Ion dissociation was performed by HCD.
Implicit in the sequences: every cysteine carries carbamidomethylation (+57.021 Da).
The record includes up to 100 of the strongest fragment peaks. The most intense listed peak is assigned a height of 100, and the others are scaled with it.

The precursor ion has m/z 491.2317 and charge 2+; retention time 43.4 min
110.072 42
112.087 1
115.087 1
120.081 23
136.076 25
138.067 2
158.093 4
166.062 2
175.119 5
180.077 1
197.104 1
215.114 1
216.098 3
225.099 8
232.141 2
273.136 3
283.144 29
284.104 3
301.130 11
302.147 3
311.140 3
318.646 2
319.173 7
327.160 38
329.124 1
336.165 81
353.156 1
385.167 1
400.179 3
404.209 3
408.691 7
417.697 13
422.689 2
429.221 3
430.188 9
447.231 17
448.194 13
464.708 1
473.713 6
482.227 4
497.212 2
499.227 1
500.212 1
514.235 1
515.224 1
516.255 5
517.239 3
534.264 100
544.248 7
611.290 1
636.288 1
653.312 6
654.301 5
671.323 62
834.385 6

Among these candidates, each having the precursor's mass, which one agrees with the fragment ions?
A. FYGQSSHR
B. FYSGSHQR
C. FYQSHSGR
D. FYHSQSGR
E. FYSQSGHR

D, i.e. FYHSQSGR.

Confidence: confident, 99%
Ions assigned: y5 (534.264), y6++ (336.165), y6 (671.323), imm H (110.072), y6-H2O++ (327.160), a2 (283.144), imm Y (136.076), imm F (120.081), y4 (447.231), b3 (448.194), y7++ (417.697), int YH (301.130), b3-H2O (430.188), int HS (225.099), y3 (319.173), y7-H2O++ (408.691), y7 (834.385), y6-H2O (653.312), y5-H2O (516.255), y1 (175.119), y6-NH3 (654.301), precursor-H2O++ (482.227), y1-NH3 (158.093), y3-NH3 (302.147), y5-NH3 (517.239), int YH-CO (273.136), y4-H2O (429.221), b2 (311.140), int SQ (216.098), y2 (232.141), int HS-CO (197.104), y2-NH3 (215.114), imm R-NH3 (112.087), int HSQ (353.156)